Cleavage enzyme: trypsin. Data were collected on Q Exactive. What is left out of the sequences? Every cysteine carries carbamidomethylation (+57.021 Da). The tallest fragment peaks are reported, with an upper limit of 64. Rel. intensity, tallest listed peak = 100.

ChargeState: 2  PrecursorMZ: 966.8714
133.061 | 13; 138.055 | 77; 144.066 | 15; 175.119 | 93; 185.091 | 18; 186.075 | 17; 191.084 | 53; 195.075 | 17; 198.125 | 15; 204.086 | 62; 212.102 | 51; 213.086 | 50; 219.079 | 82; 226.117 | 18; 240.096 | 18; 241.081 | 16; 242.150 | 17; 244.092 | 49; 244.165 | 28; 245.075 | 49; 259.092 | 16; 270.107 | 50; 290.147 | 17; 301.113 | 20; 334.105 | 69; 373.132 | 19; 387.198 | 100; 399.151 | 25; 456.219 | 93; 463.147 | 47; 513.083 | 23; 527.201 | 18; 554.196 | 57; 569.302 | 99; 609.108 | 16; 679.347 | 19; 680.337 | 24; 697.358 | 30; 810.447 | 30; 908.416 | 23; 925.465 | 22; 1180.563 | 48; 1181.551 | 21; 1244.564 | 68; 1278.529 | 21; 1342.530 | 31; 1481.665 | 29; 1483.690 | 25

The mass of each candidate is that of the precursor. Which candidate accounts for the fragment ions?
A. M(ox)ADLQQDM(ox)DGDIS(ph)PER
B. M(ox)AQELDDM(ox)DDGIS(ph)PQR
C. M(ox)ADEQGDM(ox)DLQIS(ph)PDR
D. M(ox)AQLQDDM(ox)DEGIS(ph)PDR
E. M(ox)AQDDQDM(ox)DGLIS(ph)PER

The answer is C, M(ox)ADEQGDM(ox)DLQIS(ph)PDR.

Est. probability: 0.99
Labelled peaks: 175.119 (y1+ +R), 290.147 (y2+ +D), 387.198 (y3+ +P), 554.196 (y4+ +S(ph)), 908.416 (y7+ +LQI), 1342.530 (y11+), 219.079 (b2+ +M(ox)A), 334.105 (b3+ +D), 463.147 (b4+ +E), 456.219 (y4-H3PO4+), 569.302 (y5-H3PO4+), 697.358 (y6-H3PO4+), 810.447 (y7-H3PO4+), 925.465 (y8-H3PO4+), 1244.564 (y11-H3PO4+), 1278.529 (y11-CH4SO+), 270.107 (b3-CH4SO+), 399.151 (b4-CH4SO+), 191.084 (a2+), 185.091 (int PD-CO), 213.086 (int PD), 242.150 (int LQ), 245.075 (int DE), 301.113 (int QGD), 373.132 (int DEQ)